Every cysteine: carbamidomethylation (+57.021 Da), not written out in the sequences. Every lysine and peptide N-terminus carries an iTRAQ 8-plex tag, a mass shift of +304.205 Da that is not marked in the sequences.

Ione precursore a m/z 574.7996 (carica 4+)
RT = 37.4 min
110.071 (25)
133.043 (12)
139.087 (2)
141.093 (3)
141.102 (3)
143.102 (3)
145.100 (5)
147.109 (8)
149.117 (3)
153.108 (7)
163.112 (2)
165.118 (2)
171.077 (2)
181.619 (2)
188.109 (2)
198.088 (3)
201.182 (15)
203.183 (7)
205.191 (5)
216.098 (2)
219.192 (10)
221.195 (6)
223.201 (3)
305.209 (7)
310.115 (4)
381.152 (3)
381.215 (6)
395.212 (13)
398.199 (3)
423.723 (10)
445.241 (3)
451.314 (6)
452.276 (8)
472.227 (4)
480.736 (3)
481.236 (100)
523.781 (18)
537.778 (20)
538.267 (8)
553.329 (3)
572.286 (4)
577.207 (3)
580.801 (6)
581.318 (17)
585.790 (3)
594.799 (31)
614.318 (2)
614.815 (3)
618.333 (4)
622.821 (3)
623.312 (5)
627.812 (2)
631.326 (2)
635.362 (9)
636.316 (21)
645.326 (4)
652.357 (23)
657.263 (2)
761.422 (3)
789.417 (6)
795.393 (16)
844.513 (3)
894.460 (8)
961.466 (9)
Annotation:
110.071  H immonium
133.043  C(cam) immonium
198.088  NT-H2O internal
216.098  NT internal
305.209  cleaved tag
310.115  HGD internal
381.152  AHGD internal
395.212  b4^2
398.199  y4^2
423.723  b5^2
451.314  y1
452.276  b1
472.227  b6-H2O^2
481.236  b6^2
537.778  b7^2
553.329  a2
581.318  b2
585.790  b8-H2O^2
594.799  b8^2
618.333  y3-NH3
635.362  y3
636.316  b9-H2O^2
645.326  b9^2
652.357  b3
761.422  a4
789.417  b4
795.393  y4
894.460  y5
961.466  b6
Ranking:
1. FEAHGDINTIVCN(-nh3)SK | likely
Observed mass: 2295.169 Da

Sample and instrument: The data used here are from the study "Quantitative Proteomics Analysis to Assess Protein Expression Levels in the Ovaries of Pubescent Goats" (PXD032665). The material is from Capra hircus. Sample details: strain: Anhui white goat; material: ovary; itraq mix: prepubertal and pubertal ovaries. Digest: trypsin. Spectra were acquired on Q Exactive HF.